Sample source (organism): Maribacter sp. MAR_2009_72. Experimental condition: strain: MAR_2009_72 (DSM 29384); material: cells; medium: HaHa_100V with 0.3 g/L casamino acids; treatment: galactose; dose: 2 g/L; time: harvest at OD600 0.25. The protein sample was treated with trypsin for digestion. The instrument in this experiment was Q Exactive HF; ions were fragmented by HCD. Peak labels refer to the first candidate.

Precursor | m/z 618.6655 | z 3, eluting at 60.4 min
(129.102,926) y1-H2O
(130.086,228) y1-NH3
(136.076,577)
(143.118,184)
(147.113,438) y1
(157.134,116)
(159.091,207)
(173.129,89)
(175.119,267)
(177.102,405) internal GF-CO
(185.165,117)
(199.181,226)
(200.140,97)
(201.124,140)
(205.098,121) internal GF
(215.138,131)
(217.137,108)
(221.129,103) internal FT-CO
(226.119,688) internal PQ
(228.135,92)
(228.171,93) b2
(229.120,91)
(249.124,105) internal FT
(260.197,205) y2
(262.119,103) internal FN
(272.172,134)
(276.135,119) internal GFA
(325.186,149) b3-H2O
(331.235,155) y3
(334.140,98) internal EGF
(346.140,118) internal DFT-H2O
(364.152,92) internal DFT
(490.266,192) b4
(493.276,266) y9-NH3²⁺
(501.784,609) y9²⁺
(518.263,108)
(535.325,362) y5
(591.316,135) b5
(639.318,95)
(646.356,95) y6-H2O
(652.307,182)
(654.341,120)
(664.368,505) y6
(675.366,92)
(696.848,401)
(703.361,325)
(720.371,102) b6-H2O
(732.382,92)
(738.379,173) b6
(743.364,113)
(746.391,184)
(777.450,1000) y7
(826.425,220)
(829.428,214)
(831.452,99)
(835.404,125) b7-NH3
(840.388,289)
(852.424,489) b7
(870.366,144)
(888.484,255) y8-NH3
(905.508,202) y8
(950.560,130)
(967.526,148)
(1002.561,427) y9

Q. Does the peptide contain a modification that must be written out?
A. No, nothing to report.

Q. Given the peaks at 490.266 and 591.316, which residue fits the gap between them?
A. They sit 101.050 apart, and that matches threonine (T) (residue mass 101.048).

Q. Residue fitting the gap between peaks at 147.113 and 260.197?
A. The gap is 113.084, which matches leucine or isoleucine (L/I), residue mass 113.084.

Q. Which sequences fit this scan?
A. VKDFTFNPQLEGFAIK
Confidence in the match: near certain

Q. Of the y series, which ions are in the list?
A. y1, y2, y3, y5, y6, y7, y8 and y9.